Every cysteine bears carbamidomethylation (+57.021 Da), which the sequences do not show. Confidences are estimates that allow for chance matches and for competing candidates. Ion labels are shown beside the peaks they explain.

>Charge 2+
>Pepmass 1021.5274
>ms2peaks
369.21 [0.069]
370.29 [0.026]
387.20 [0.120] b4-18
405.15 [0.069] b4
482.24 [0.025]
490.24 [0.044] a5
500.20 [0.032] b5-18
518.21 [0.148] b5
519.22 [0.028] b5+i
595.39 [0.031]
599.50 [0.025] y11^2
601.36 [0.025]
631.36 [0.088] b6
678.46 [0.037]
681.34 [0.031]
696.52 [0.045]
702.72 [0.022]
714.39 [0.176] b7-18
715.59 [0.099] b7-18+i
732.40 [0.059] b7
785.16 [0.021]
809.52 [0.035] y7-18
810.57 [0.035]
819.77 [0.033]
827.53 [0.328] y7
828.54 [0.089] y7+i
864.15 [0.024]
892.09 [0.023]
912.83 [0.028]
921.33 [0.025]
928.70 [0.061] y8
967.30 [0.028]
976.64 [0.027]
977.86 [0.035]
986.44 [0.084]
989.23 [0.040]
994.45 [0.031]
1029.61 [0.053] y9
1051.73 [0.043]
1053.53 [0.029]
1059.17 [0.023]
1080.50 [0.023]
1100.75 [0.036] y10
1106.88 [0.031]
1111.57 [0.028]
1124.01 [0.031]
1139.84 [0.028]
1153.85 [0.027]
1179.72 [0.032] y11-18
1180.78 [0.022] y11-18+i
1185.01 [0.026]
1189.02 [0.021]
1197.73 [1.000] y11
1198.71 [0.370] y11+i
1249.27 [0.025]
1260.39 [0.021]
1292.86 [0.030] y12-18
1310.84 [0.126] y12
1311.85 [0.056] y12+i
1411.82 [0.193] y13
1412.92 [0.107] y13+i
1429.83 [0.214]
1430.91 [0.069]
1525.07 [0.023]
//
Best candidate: [Formyl]-SSSDLITLPATTPPCPTKK
ID confidence: uncertain, 50%
Competing matches: SS[Formyl]SDLITLPATTPPCPTKK (outside chance, 15%); SSS[Formyl]DLITLPATTPPCPTKK (outside chance, 15%)
Protein: SH3 and PX domain-containing protein 2A (SH3PXD2A, Q5TCZ1)
Residues: 818-836

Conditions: This one is from Homo sapiens. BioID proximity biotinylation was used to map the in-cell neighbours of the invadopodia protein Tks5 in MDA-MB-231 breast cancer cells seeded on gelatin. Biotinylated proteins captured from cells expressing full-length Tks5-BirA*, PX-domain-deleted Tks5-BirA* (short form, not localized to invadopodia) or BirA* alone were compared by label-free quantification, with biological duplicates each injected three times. Sample conditions: strain: MDA-MB-231; material: cells; extract: avidin pulldown of biotinylated proteins. For digestion, trypsin was used. The mass spectrometer used for acquisition was LTQ Orbitrap Velos. Fragment masses are of low resolution, good to about 0.5 m/z.